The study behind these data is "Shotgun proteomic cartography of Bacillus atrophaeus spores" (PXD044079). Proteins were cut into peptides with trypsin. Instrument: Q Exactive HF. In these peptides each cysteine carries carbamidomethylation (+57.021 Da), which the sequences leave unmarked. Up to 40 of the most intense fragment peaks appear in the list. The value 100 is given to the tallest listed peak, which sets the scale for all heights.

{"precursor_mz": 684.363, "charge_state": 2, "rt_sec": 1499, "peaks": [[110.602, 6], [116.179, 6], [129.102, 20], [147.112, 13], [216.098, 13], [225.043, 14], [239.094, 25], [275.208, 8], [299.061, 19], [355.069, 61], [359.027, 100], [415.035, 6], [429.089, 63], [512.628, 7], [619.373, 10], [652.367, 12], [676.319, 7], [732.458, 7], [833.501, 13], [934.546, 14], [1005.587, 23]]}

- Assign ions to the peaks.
  1005.587 y10; 129.102 y1-H2O; 934.546 y9; 833.501 y8; 147.112 y1; 216.098 b2; 619.373 y6; 275.208 y2; 732.458 y7

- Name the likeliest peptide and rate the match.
  1. NTM[Oxidation]ATTLSGTVKK, probability 99%

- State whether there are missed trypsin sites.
  1 (after K12).

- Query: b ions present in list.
  b2.

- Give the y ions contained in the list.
  y1, y2, y6, y7, y8, y9 and y10.